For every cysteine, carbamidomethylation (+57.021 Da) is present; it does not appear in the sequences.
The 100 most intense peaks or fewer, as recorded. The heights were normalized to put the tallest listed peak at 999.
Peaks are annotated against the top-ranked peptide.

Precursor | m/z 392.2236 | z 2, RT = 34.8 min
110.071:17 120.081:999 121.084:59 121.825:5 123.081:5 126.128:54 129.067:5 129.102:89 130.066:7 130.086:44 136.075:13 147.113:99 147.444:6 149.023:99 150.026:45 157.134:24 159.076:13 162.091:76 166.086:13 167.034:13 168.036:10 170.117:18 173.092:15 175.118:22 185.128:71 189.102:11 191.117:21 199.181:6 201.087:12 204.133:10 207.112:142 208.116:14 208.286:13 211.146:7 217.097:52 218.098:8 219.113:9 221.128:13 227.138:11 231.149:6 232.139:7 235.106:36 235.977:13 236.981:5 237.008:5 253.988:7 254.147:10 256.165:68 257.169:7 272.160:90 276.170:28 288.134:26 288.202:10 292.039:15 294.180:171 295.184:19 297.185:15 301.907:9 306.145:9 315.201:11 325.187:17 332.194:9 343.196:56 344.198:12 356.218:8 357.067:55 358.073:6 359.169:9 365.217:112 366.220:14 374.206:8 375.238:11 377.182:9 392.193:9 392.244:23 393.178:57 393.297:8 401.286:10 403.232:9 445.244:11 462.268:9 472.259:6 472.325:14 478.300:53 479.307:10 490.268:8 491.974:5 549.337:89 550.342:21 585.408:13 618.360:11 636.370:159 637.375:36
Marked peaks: [(120.081, "imm. F"), (294.180, "y2+"), (636.370, "y6+"), (207.112, "a2+"), (365.217, "y3+"), (147.113, "y1+"), (272.160, "int SAL"), (129.102, "y1-H2O+"), (549.337, "y5+"), (185.128, "int AL"), (256.165, "int ALA"), (121.084, "imm. F M+1"), (343.196, "int SALA"), (478.300, "y4+"), (217.097, "b2-H2O+"), (130.086, "y1-NH3+"), (235.106, "b2+"), (637.375, "y6+ M+1"), (276.170, "y2-H2O+"), (288.134, "b3-H2O+"), (157.134, "int AL-CO"), (191.117, "int AF-CO"), (550.342, "y5+ M+1"), (295.184, "y2+ M+1"), (208.116, "a2+ M+1"), (366.220, "y3+ M+1"), (159.076, "int SA"), (344.198, "int SALA M+1"), (618.360, "y6-H2O+"), (479.307, "y4+ M+1"), (254.147, "int SAL-H2O"), (219.113, "int AF"), (462.268, "a5+"), (306.145, "b3+"), (332.194, "int LAF"), (403.232, "int ALAF"), (490.268, "b5+"), (218.098, "b2-H2O+ M+1"), (257.169, "int ALA M+1"), (472.259, "b5-H2O+")]
Suggested sequence: FSALAFK
Confidence: 0.99
Lower-ranked matches: none close
Formula: C39H58N8O9; Calculated monoisotopic mass: 782.4327 Da; Share of listed intensity explained: 76%; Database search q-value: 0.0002; Residues the ladder does not order: none

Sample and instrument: Proteolysis was carried out with trypsin. Instrument: Q Exactive (fragmentation by HCD).